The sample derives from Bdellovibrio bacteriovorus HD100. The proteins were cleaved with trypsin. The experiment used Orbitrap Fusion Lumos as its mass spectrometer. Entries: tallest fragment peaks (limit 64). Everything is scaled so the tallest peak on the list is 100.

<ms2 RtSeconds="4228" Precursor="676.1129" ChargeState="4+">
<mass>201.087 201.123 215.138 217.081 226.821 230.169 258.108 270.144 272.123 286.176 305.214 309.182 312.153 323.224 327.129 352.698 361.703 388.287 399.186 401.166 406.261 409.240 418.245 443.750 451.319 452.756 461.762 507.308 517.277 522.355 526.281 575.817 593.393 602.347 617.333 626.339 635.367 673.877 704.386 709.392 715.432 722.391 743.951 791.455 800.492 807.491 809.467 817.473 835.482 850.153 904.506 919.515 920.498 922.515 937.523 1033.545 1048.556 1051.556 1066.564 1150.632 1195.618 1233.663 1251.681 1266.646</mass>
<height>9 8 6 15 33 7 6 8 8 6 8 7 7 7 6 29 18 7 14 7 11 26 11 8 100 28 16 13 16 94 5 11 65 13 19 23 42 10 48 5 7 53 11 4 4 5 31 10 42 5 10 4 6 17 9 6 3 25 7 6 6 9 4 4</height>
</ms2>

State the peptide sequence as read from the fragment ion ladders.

A precursor at m/z 676.1129 with charge 4+ means a neutral mass of 2700.422 Da.

y ions, from the C-terminus, starting at water plus a proton (19.018):
y1 451.319: +432.301 = K(+304.21)
y2 522.355: +71.036 = A
y3 593.393: +71.038 = A
y5 809.467: +216.074 = a gap consistent with C + L/I, or D + T, or E + S
y6 937.523: +128.056 = Q
y7 1066.564: +129.041 = E
y8 1195.618: +129.054 = E
y9 1266.646: +71.028 = A
The gap from the last y ion to the whole peptide (MH+) is 1434.78, which corresponds to an open gap

b ladder (N-terminus first), start = proton (1.007):
b1 406.261: +405.254 = T with the terminal +304.21
b2 507.308: +101.047 = T
b3 635.367: +128.059 = Q
b4 722.391: +87.024 = S
b5 835.482: +113.091 = L/I
b6 922.515: +87.033 = S
b7 1051.556: +129.041 = E
b8 1150.632: +99.076 = V
b9 1251.681: +101.049 = T

The complement of y 1266.646 lies 184.11 from b 1251.681: a gap consistent with A + L/I

Partial sequence: (tmtpro)-TTQSLSEVT<gap 184.11>AEEQ<gap 216.074>AAK(tmtpro). Each L may be isoleucine.

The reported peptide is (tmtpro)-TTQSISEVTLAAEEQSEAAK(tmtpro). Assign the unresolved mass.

184.11 Da is LA, whose residues add up to 184.121.
216.074 Da is SE, whose residues add up to 216.075.
Total: 2700.431 Da calculated, 2700.422 Da from the precursor.

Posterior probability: 99%
Marked peaks: y1+ = 451.32, y2+ = 522.36, y3+ = 593.39, y5+ = 809.47, y6+ = 937.52, y7+ = 1066.56, y8+ = 1195.62, y9+ = 1266.65, b1+ = 406.26, b2+ = 507.31, b3+ = 635.37, b4+ = 722.39, b5+ = 835.48, b6+ = 922.52, b7+ = 1051.56, b8+ = 1150.63, b9+ = 1251.68, y5-H2O+ = 791.46, y6-H2O+ = 919.52, y6-NH3+ = 920.50, y7-H2O+ = 1048.56, b4-H2O+ = 704.39, b5-H2O+ = 817.47, b6-H2O+ = 904.51, b7-H2O+ = 1033.55, b9-H2O+ = 1233.66, a5+ = 807.49, AE internal = 201.09, SI internal = 201.12, TL internal = 215.14, SE internal = 217.08, EQ internal = 258.11, AAE internal = 272.12, TLA internal = 286.18, AAEE internal = 401.17, tag ion = 305.21